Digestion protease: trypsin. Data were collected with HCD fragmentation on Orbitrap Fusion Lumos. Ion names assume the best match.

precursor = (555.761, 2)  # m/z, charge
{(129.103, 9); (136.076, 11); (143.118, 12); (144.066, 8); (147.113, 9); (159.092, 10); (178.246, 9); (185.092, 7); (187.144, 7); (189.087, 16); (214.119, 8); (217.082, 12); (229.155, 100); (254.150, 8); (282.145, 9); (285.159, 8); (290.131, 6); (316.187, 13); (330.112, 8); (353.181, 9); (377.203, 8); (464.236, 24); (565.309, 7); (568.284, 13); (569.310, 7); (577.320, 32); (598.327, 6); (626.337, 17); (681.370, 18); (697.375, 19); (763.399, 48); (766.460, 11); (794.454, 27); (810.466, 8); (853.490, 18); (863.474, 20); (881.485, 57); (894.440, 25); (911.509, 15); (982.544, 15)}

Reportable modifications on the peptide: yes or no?
No modification to report.

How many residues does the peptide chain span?
Residue count: 9.

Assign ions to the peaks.
147.113: y_1 +K
377.203: y_3 +TE
464.236: y_4 +S
577.320: y_5 +L
763.399: y_6 +W
894.440: y_7 +M
217.082: b_2 +DT
129.103: y_1-H2O
330.112: b_3-H2O
189.087: a_2
159.092: Imm-W

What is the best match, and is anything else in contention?
DTMWLSTEK - 99%

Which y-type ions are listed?
y1, y3, y4, y5, y6 and y7.

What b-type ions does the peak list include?
b2.